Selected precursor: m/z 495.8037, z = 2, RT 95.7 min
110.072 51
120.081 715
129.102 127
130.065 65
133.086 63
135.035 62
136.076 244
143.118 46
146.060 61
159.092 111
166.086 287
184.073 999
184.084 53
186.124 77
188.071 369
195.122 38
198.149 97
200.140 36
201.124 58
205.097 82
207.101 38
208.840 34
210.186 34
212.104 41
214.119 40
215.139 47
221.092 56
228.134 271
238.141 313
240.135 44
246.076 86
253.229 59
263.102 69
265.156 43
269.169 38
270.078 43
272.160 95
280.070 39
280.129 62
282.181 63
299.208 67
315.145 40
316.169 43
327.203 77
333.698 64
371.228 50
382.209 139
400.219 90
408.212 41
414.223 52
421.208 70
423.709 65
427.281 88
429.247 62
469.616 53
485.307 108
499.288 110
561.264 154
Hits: {"KAVSVLLNF": "secure"}
Modifications: none
Elemental formula: C47H79N11O12
Theoretical neutral mass: 989.5910 Da
Error: +1.9 ppm
Intensity explained: 22%
Backbone bonds with an ion: 5 of 8
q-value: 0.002
Protein match: Golgin subfamily A member 1 (GOLGA1, Q92805)
Observed mass: 989.593 Da
Order taken from the database: K1-A2, S4-V5
Fragment assignments: 166.09 y1, 280.13 y2, 200.14 b2, 299.21 b3, 485.31 b5, 263.10 y2-NH3, 282.18 b3-NH3, 120.08 Imm-F

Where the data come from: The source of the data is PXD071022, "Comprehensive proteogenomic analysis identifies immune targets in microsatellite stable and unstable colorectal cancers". In terms of species, the sample is from Homo sapiens. The sample: material: primary tumor tissue (colon); clinical group: colorectal adenocarcinoma; extract: HLA class I peptides (W6/32 immunoprecipitation). The peptides were measured without protease digestion. The spectra were recorded on Orbitrap Ascend.